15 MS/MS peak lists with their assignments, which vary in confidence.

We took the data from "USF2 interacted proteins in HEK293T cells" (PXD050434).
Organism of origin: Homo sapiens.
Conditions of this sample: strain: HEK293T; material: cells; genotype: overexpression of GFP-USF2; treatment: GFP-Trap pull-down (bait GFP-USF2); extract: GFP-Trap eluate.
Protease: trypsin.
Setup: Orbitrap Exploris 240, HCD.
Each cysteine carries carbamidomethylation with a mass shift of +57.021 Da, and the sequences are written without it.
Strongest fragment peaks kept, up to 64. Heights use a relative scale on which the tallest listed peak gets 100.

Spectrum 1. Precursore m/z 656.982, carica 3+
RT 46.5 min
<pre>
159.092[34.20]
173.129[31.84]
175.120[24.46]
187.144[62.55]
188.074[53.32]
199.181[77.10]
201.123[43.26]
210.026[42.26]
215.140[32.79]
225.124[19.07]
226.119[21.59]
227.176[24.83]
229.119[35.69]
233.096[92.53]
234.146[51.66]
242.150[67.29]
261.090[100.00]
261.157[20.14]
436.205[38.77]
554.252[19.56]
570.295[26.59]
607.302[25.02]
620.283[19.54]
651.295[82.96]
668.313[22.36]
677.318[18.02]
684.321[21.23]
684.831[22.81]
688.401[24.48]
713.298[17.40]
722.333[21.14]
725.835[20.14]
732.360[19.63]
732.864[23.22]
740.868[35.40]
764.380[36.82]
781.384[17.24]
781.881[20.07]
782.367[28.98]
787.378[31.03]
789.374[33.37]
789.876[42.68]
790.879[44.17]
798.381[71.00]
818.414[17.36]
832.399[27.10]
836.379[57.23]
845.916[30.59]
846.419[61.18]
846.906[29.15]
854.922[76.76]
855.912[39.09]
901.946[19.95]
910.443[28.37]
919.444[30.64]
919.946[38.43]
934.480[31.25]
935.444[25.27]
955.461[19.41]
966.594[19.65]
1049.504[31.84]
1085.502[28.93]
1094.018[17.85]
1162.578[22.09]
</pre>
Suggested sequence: MEIDLKDLEAQIEAANK and a calcium ion in place of two protons (+37.947 Da), position not fixed by the fragments (prob. 0.40)
Peak annotations: {"261.09": "b_2", "233.10": "a_2", "651.30": "parent-17^3", "854.92": "y_15^2", "798.38": "y_14^2", "846.42": "y_15-17^2", "789.88": "y_14-17^2", "919.95": "y_16^2 isotope", "740.87": "y_13^2", "789.37": "y_14-18^2", "919.44": "y_16^2", "845.92": "y_15-18^2", "910.44": "y_16-18^2", "732.86": "y_13-17^2 isotope", "684.32": "y_12^2", "261.16": "y_2", "732.36": "y_13-17^2", "620.28": "y_11^2"}

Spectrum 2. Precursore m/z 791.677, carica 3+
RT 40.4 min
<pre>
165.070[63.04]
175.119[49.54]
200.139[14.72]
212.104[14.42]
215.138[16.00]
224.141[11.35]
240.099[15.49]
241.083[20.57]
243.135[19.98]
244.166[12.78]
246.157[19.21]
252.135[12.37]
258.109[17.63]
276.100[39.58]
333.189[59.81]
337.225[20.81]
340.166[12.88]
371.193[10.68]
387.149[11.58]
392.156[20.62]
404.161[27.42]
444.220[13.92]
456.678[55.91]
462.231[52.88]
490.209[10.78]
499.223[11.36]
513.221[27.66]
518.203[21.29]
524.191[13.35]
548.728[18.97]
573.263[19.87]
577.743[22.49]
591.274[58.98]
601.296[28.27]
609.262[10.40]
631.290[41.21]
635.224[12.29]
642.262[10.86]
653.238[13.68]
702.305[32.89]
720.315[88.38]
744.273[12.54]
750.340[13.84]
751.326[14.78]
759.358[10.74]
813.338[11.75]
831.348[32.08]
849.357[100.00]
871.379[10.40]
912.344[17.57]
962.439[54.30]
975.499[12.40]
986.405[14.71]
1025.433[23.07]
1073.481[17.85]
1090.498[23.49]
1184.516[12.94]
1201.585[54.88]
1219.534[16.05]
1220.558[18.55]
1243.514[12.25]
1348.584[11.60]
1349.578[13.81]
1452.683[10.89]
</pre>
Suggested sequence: M[+15.9949]QQNIQELEEQLEEEESAR with an aluminium ion in place of three protons (+23.958 Da); the site is not settled (prob. 0.90)
Peak annotations: {"849.36": "y_7", "720.32": "y_6", "333.19": "y_3", "591.27": "y_5", "962.44": "y_8", "462.23": "y_4", "175.12": "y_1", "631.29": "b_5", "276.10": "b_2", "702.31": "y_6-18", "831.35": "y_7-18", "404.16": "b_3", "1090.50": "y_9", "1025.43": "b_8", "518.20": "b_4", "243.14": "internal LE", "573.26": "y_5-18", "246.16": "y_2", "1073.48": "y_9-17", "258.11": "internal EQ", "912.34": "b_7", "1219.53": "y_10", "215.14": "internal LE-28", "240.10": "internal EQ-18", "212.10": "b_2-64", "444.22": "y_4-18", "1349.58": "y_11 isotope", "524.19": "internal QE[+23.9581]LE", "1348.58": "y_11", "387.15": "internal EEQ", "490.21": "a_4", "759.36": "b_6", "371.19": "internal EQL"}

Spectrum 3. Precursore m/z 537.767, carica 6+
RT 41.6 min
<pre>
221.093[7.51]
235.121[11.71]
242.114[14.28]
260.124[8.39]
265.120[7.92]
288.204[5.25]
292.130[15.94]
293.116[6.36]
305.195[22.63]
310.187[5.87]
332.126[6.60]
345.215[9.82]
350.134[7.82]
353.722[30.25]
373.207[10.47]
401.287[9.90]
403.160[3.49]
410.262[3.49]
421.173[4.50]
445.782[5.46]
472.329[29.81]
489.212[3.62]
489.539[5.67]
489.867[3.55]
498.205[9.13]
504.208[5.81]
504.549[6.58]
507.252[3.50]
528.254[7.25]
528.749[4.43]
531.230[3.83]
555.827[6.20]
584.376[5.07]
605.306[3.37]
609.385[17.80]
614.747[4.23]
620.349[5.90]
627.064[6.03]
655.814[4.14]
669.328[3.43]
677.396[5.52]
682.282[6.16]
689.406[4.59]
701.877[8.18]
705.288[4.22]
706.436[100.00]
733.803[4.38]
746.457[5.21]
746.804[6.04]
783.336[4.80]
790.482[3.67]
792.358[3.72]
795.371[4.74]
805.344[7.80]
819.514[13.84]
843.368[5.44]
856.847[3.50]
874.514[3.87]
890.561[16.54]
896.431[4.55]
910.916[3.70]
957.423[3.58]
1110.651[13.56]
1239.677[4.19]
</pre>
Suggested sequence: TTGIVMDSGDGVTHTVPIYEGYALPHAILR + a potassium ion in place of a proton (+37.956 Da) (site open) (prob. 0.40)
Peak annotations: {"706.44": "y_6", "353.72": "y_6^2", "472.33": "y_4", "305.20": "y_5^2", "609.39": "y_5", "890.56": "y_8", "292.13": "internal GYA", "242.11": "b_3-18", "819.51": "y_7", "1110.65": "y_10", "235.12": "internal PH", "373.21": "b_4", "401.29": "y_3", "345.22": "y_6-17^2", "260.12": "b_3", "701.88": "y_12^2", "265.12": "internal YE-28", "350.13": "internal YEG", "805.34": "b_16^2", "221.09": "internal GY", "332.13": "internal YEG-18", "293.12": "internal YE", "555.83": "y_10^2", "746.80": "b_15-18^2", "620.35": "y_11^2", "445.78": "y_8^2", "288.20": "y_2", "689.41": "y_6-17", "421.17": "internal EGYA", "705.29": "b_14^2", "1239.68": "y_11", "410.26": "y_7^2"}

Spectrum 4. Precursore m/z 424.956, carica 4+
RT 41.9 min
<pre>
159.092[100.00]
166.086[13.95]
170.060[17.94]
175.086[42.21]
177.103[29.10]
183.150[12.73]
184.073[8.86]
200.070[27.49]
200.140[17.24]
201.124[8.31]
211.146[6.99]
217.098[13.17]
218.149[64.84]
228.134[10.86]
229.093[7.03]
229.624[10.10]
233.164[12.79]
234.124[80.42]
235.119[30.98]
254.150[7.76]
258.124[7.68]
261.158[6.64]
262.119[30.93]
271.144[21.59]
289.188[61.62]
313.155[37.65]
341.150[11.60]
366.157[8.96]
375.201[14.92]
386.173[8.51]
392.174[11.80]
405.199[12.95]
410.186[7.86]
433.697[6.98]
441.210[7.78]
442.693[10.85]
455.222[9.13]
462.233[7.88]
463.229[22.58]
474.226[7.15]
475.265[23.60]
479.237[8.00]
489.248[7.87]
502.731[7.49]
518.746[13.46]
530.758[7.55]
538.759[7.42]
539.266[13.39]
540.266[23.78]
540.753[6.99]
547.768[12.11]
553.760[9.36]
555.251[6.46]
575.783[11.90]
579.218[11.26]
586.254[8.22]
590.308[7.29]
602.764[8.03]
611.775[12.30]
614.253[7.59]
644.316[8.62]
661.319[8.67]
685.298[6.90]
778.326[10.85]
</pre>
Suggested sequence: NFINNPLAQADWAAK and an aluminium ion in place of three protons (+23.958 Da), position not fixed by the fragments (prob. 0.90)
Peak annotations: {"159.09": "imm. W", "234.12": "a_2", "218.15": "y_2", "289.19": "y_3", "262.12": "b_2", "475.27": "y_4", "200.14": "y_2-18", "375.20": "b_3", "233.16": "internal FI-28", "183.15": "internal PL-28", "547.77": "y_10^2", "228.13": "internal IN", "442.69": "y_8^2", "229.62": "y_4-17^2", "201.12": "y_2-17", "586.25": "b_5-17", "489.25": "b_4", "258.12": "internal WA", "614.25": "y_5", "538.76": "y_10-18^2", "229.09": "internal NN", "211.15": "internal PL", "433.70": "y_8-18^2", "685.30": "y_6", "261.16": "internal FI"}

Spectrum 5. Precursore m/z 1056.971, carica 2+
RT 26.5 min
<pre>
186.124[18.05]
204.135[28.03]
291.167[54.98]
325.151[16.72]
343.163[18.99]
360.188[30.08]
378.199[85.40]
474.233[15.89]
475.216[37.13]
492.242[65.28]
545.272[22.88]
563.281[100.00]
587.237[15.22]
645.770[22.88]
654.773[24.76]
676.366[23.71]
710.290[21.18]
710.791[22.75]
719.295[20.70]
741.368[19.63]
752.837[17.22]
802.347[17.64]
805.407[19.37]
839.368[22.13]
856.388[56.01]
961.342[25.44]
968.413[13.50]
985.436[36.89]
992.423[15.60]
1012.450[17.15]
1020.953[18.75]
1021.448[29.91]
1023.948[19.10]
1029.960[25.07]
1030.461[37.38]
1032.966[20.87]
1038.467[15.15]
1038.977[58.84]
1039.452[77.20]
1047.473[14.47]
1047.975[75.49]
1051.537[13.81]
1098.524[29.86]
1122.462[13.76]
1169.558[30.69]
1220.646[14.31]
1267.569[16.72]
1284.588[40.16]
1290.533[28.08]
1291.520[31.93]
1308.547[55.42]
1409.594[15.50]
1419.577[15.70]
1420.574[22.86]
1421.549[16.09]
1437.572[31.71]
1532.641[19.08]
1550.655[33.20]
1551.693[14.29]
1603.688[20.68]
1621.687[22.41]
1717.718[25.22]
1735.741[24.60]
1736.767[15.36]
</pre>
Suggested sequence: QAQQERDELADEIANSSGK and an aluminium ion in place of three protons (+23.958 Da), position not fixed by the fragments (prob. 0.90)
Peak annotations: {"563.28": "y_6", "378.20": "y_4", "1047.98": "parent-18^2", "492.24": "y_5", "856.39": "b_7", "1308.55": "b_11", "291.17": "y_3", "475.22": "y_5-17", "985.44": "b_8", "1550.66": "b_13", "1291.52": "b_11-17", "1437.57": "b_12", "1169.56": "b_10", "360.19": "y_4-18", "1098.52": "b_9", "1290.53": "b_11-18", "204.14": "y_2", "1717.72": "b_15-18", "654.77": "b_11^2", "1735.74": "b_15", "676.37": "y_7", "545.27": "y_6-18", "645.77": "b_11-18^2", "1420.57": "b_12-17", "710.79": "b_12-17^2", "1621.69": "b_14", "839.37": "b_7-17", "710.29": "b_12-18^2", "719.30": "b_12^2", "1603.69": "b_14-18", "741.37": "b_6", "805.41": "y_8", "1532.64": "b_13-18", "186.12": "y_2-18", "802.35": "b_14-18^2", "474.23": "y_5-18", "1419.58": "b_12-18", "1409.59": "a_12", "968.41": "b_8-17"}

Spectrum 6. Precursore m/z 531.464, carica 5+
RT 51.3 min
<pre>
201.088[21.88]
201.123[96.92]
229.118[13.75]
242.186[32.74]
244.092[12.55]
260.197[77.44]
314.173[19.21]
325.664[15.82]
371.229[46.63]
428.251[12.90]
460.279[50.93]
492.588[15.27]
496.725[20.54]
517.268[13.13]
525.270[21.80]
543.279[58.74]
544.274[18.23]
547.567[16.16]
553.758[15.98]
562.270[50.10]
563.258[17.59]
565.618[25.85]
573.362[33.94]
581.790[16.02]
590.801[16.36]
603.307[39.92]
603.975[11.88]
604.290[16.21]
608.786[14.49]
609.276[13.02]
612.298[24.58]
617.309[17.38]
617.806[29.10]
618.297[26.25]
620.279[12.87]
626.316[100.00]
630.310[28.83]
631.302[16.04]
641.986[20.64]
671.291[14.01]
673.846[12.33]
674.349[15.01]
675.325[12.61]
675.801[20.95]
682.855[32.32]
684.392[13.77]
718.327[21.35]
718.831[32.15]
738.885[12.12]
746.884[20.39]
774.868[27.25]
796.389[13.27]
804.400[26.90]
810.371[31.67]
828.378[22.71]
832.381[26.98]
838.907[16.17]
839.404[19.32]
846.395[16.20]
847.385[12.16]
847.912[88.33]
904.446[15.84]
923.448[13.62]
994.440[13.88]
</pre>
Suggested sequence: KLEGDSTDLSDQIAELQAQIAELK and a calcium ion in place of two protons (+37.947 Da), position not fixed by the fragments (prob. 0.90)
Peak annotations: {"626.32": "y_11^2", "201.12": "internal LS", "847.91": "y_15^2", "260.20": "y_2", "543.28": "b_5", "460.28": "y_4", "371.23": "b_3", "573.36": "y_5", "242.19": "b_2", "682.86": "y_12^2", "617.81": "y_11-17^2", "630.31": "b_6", "804.40": "y_14^2", "612.30": "b_6-18", "828.38": "b_8-18", "201.09": "internal AE", "525.27": "b_5-18", "746.88": "y_13^2", "839.40": "y_15-17^2", "314.17": "internal IAE", "617.31": "y_11-18^2", "590.80": "y_10^2", "846.40": "b_8", "838.91": "y_15-18^2", "581.79": "y_10-18^2", "904.45": "y_16^2", "674.35": "y_12-17^2", "684.39": "y_6-17", "229.12": "internal DL", "428.25": "b_4", "244.09": "internal DQ", "673.85": "y_12-18^2"}

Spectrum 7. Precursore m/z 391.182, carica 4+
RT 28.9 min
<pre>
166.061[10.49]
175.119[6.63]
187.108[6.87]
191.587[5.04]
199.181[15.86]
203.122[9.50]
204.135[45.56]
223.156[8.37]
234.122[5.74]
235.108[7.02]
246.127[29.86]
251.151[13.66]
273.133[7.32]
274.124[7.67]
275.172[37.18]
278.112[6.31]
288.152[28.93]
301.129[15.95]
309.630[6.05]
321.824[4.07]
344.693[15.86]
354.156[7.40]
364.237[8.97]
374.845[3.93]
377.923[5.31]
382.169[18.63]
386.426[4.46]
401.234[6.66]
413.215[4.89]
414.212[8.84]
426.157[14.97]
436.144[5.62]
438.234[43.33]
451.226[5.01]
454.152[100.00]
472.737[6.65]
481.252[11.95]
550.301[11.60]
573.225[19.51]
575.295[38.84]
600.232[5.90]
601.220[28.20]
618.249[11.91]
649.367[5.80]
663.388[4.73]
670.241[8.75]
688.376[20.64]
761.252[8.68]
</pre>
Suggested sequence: DKADFCIIHYAGK + an aluminium ion in place of three protons (+23.958 Da) (site open) (prob. 0.90)
Peak annotations: {"454.15": "b_4", "204.14": "y_2", "438.23": "y_4", "575.30": "y_5", "275.17": "y_3", "246.13": "internal CI-28", "288.15": "y_5^2", "601.22": "b_5", "688.38": "y_6", "573.23": "a_5", "301.13": "internal HY", "344.69": "y_6^2", "426.16": "a_4", "251.15": "internal IH", "481.25": "y_8^2", "364.24": "internal IIH", "414.21": "internal IHY", "761.25": "b_6", "223.16": "internal IH-28", "274.12": "internal CI", "273.13": "internal HY-28", "235.11": "internal YA", "187.11": "y_2-17", "401.23": "y_7^2", "472.74": "y_8-17^2", "436.14": "b_4-18"}

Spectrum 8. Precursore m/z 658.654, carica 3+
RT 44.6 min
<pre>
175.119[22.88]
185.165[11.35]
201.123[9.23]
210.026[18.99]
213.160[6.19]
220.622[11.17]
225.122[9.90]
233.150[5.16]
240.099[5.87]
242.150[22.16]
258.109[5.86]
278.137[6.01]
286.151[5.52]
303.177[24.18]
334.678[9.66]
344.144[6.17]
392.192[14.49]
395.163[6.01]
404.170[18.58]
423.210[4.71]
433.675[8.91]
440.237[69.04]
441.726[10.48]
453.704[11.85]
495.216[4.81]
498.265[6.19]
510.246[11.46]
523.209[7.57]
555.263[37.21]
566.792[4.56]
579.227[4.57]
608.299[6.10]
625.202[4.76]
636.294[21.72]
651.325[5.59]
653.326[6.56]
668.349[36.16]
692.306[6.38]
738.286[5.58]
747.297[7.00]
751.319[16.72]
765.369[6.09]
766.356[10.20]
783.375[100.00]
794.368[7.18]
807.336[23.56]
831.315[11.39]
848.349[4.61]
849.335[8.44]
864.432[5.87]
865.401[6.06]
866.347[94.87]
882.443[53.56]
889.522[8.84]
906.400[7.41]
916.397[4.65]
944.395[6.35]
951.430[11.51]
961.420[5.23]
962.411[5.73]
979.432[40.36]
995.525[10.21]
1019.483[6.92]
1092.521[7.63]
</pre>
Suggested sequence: LQQELDDLLVDLDHQR plus an aluminium ion in place of three protons (+23.958 Da), site not determined (prob. 0.90)
Peak annotations: {"783.38": "y_6", "866.35": "b_7", "440.24": "y_3", "882.44": "y_7", "979.43": "b_8", "555.26": "y_4", "668.35": "y_5", "303.18": "y_2", "175.12": "y_1", "242.15": "b_2", "636.29": "b_5", "751.32": "b_6", "392.19": "y_6^2", "185.17": "internal LV-28", "220.62": "y_3^2", "441.73": "y_7^2", "995.53": "y_8", "225.12": "b_2-17", "334.68": "y_5^2", "1092.52": "b_9", "523.21": "b_4", "794.37": "y_13-17^2", "213.16": "internal LV", "498.27": "y_8^2", "344.14": "internal LDD", "608.30": "a_5", "765.37": "y_6-18", "278.14": "y_4^2", "864.43": "y_7-18", "962.41": "b_8-17", "651.33": "y_5-17", "286.15": "y_2-17", "961.42": "b_8-18", "495.22": "a_4", "423.21": "y_3-17"}

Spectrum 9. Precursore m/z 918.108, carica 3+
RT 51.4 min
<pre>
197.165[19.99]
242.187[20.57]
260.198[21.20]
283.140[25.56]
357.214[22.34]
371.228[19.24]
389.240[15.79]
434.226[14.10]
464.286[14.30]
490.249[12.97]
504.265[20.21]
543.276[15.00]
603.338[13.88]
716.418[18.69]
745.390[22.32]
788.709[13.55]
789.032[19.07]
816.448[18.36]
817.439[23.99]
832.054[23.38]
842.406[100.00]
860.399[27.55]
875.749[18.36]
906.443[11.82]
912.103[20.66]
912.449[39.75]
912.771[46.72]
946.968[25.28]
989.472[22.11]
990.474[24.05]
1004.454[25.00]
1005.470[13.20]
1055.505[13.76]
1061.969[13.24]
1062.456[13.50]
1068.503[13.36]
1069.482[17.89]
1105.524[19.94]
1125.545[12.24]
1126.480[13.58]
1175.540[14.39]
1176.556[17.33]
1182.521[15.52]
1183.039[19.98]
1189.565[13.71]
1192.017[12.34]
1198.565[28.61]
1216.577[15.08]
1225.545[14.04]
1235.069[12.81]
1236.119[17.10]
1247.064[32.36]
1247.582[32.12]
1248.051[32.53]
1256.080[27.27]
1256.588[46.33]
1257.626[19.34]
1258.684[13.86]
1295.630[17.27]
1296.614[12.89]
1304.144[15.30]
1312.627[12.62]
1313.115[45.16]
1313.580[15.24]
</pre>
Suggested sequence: KLDGETTDLQDQIAELQAQIDELK with a calcium ion in place of two protons (+37.947 Da) (unlocalised) (prob. 0.90)
Peak annotations: {"842.41": "b_8-18", "1256.59": "y_22^2 isotope", "912.45": "parent-17^3", "1247.06": "b_22^2", "1247.58": "y_22-17^2", "1198.57": "y_21^2", "860.40": "b_8", "1256.08": "y_22^2", "946.97": "y_16^2", "1004.45": "b_18^2", "357.21": "b_3", "260.20": "y_2", "912.10": "parent-18^3", "242.19": "b_2", "504.27": "y_4", "1105.52": "y_19^2", "371.23": "y_3-18", "816.45": "y_7", "1295.63": "y_11", "389.24": "y_3", "1216.58": "b_11", "543.28": "b_5", "1189.57": "y_21-18^2", "1068.50": "b_19^2", "1312.63": "y_23^2"}

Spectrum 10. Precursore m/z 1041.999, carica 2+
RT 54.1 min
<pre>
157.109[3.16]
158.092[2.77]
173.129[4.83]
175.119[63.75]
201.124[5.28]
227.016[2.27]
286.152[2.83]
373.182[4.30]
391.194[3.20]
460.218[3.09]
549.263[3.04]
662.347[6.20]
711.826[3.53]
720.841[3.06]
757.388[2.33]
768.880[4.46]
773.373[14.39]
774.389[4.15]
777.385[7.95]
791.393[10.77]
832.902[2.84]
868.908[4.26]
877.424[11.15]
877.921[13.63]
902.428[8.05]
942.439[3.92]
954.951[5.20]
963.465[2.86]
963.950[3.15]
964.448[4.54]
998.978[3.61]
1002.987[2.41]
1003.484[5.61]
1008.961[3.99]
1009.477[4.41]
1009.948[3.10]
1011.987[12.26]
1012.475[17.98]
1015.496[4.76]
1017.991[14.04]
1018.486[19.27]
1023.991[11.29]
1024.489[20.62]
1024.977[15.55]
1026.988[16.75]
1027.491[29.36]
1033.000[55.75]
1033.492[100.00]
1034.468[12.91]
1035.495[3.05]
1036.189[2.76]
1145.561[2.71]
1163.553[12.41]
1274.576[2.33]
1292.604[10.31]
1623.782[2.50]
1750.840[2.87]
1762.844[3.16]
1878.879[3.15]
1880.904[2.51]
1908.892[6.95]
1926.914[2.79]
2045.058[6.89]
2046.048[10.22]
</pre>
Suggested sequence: unknown

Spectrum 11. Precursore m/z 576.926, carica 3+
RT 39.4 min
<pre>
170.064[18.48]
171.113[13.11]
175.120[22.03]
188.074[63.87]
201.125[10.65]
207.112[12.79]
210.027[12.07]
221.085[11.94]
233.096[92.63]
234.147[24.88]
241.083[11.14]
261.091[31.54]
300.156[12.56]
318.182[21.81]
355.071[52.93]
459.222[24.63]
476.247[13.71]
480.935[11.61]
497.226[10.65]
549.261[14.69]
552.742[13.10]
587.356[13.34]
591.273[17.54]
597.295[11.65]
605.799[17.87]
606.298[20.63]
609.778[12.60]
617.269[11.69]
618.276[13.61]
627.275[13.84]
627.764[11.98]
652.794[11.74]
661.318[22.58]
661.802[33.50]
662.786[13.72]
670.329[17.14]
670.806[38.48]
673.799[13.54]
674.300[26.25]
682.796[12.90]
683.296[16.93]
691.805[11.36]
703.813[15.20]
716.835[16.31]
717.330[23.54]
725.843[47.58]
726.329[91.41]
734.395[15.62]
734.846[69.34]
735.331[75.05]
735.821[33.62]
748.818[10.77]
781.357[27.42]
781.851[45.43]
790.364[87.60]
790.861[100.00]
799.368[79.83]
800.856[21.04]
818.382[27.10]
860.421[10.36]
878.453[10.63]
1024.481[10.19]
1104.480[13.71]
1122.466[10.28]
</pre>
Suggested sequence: MEEEILLLEDQNSK, carrying a calcium ion in place of two protons (+37.947 Da) at an undetermined site (prob. 0.90)
Peak annotations: {"790.86": "y_13-17^2", "233.10": "a_2", "726.33": "y_12-17^2", "790.36": "y_13-18^2", "799.37": "y_13^2", "734.85": "y_12^2", "725.84": "y_12-18^2", "261.09": "b_2", "234.15": "y_2", "459.22": "y_4-17", "661.32": "y_11-18^2", "606.30": "y_10^2 isotope", "605.80": "y_10^2", "591.27": "y_5", "670.33": "y_11^2", "549.26": "y_9^2", "476.25": "y_4", "597.30": "y_10-17^2"}

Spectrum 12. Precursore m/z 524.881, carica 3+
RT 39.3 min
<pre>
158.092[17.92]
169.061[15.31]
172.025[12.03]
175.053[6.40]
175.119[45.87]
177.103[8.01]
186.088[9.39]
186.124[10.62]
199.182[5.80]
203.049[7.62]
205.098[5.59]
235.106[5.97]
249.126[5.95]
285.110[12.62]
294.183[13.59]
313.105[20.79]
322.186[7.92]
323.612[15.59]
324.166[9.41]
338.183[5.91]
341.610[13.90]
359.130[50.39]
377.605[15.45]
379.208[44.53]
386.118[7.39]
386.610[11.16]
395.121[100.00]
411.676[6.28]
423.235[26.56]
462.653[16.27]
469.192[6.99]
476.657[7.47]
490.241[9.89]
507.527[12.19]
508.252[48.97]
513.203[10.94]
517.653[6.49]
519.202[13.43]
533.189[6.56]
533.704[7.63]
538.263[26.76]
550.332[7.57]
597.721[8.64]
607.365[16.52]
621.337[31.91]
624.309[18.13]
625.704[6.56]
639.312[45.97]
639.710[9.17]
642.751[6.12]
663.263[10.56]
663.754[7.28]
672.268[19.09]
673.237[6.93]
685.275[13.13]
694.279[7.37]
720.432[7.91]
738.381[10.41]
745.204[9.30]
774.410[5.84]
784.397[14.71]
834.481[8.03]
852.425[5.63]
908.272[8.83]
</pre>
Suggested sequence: GQGTYEDYLEGFR plus a calcium ion in place of two protons (+37.947 Da), site not determined (prob. 0.90)
Peak annotations: {"508.25": "y_4", "175.12": "y_1", "379.21": "y_3", "621.34": "y_5", "158.09": "a_2", "169.06": "b_2-17", "784.40": "y_6", "519.20": "parent-17^3", "685.28": "y_11-18^2", "490.24": "y_4-18", "186.09": "b_2", "322.19": "y_2", "533.70": "y_8^2", "694.28": "y_11^2"}

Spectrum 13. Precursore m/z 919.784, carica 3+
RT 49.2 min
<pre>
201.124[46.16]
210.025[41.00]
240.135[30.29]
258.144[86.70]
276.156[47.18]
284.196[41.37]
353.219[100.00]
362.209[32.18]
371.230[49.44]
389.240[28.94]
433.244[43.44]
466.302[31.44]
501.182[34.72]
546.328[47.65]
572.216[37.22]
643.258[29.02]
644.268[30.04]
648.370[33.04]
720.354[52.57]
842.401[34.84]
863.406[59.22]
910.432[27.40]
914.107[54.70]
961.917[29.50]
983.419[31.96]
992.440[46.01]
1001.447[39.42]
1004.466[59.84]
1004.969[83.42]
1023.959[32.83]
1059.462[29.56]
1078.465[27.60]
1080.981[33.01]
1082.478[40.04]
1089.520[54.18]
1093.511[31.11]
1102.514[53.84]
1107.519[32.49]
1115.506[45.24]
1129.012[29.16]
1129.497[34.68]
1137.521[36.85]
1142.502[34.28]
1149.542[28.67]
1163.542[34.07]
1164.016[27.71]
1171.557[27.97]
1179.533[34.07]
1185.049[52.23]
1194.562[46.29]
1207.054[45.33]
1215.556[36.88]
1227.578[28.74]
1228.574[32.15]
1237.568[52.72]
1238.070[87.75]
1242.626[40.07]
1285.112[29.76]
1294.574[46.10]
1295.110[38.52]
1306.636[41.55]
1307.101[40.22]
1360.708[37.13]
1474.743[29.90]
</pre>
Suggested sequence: GIISILDEECLRPGEATDLTFLEK with a calcium ion in place of two protons (+37.947 Da) (unlocalised) (prob. 0.40)
Peak annotations: {"353.22": "b_4-18", "1238.07": "y_21^2 isotope", "258.14": "y_2-18", "1004.97": "b_18^2 isotope", "1004.47": "b_18^2", "914.11": "parent-17^3", "1102.51": "b_20-18^2", "1237.57": "y_21^2", "1185.05": "b_21^2", "371.23": "b_4", "276.16": "y_2", "433.24": "y_7^2", "284.20": "b_3", "1137.52": "y_19^2", "1080.98": "y_18^2", "362.21": "internal LTF", "1228.57": "y_21-18^2", "466.30": "b_5-18", "1285.11": "y_22-18^2", "1129.01": "y_19-17^2", "389.24": "y_3"}

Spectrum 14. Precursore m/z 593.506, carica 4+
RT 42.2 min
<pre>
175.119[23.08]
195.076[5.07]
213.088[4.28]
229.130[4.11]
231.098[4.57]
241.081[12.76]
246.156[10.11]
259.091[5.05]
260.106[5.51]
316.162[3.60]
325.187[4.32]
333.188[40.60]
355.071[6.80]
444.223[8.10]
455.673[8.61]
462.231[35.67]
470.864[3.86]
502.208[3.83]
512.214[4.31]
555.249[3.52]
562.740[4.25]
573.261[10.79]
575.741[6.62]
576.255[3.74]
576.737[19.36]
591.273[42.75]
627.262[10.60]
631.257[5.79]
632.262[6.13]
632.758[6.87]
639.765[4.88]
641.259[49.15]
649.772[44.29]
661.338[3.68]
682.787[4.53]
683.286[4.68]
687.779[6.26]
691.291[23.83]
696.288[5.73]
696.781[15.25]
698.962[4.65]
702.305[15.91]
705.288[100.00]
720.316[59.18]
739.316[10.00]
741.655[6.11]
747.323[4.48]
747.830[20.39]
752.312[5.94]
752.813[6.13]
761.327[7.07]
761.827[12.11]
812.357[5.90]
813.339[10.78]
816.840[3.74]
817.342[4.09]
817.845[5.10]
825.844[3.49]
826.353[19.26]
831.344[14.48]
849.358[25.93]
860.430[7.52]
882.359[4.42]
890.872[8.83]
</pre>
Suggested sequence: MQQNIQELEEQLEEEESAR with a calcium ion in place of two protons (+37.947 Da); the site is not settled (prob. 0.90)
Peak annotations: {"720.32": "y_6", "591.27": "y_5", "333.19": "y_3", "462.23": "y_4", "849.36": "y_7", "175.12": "y_1", "702.31": "y_6-18", "831.34": "y_7-18", "573.26": "y_5-18", "246.16": "y_2", "444.22": "y_4-18", "260.11": "b_2", "229.13": "y_2-17", "502.21": "b_4", "316.16": "y_3-17"}

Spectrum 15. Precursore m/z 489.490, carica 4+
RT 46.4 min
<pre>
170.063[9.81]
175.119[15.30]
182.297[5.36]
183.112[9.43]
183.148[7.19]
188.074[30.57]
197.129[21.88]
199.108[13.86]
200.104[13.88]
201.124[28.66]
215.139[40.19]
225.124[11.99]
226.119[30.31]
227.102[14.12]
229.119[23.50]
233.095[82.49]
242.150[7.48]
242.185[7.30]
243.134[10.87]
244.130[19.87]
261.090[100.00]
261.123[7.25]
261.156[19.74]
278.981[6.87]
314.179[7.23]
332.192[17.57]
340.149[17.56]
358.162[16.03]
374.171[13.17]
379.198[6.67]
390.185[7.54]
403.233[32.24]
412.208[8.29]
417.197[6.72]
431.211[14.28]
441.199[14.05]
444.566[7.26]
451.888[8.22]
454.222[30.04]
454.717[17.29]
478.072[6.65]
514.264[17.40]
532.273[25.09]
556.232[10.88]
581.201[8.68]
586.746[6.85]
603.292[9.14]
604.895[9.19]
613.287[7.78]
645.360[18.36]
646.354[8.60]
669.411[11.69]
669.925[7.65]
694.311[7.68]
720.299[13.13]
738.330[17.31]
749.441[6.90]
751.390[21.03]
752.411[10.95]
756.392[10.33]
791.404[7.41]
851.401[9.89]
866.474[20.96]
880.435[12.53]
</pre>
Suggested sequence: MEIDLKDLEAQIEAANK with an aluminium ion in place of three protons (+23.958 Da); the site is not settled (prob. 0.90)
Peak annotations: {"261.09": "b_2", "233.10": "a_2", "403.23": "y_4", "532.27": "y_5", "244.13": "y_2-17", "261.16": "y_2", "645.36": "y_6", "332.19": "y_3", "340.15": "internal EID-18", "514.26": "y_5-18", "358.16": "internal EID", "374.17": "b_3", "756.39": "y_7-17", "451.89": "y_12^3", "613.29": "y_11^2", "791.40": "y_14^2", "314.18": "y_6-18^2"}